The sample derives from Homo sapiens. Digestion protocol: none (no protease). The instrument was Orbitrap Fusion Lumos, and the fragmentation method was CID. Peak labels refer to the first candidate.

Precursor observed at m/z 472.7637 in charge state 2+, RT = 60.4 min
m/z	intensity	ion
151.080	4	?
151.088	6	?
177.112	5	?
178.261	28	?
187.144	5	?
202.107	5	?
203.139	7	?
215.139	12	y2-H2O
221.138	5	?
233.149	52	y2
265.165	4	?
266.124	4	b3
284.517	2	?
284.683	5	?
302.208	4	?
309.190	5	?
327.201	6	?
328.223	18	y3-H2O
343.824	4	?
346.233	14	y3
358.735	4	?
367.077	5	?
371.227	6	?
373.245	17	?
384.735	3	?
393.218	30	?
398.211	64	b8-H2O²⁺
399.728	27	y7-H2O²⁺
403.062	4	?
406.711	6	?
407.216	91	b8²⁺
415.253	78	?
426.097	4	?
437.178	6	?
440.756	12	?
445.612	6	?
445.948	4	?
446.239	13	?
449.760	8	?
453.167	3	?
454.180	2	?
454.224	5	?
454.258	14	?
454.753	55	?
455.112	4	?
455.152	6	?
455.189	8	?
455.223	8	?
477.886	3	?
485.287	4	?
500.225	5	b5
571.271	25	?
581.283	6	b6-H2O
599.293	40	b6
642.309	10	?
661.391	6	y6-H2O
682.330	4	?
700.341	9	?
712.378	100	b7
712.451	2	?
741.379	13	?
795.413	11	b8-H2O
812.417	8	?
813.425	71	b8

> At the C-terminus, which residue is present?
L/I, that is, leucine or isoleucine.

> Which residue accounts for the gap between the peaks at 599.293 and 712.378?
Here the gap is 113.085, a match for leucine or isoleucine (L/I) with its residue mass of 113.084.

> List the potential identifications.
GAHSFVLTL
Estimated probability: 98%

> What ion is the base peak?
The signal at m/z 712.378 corresponds to b7, namely the first 7 residues (GAHSFVL), charge 1+.

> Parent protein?
Probable E3 ubiquitin-protein ligase HERC4 (HERC4, Q5GLZ8), residues 199 to 207.

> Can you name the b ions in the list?
b3, b5, b6, b7 and b8.

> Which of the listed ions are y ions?
y2 and y3.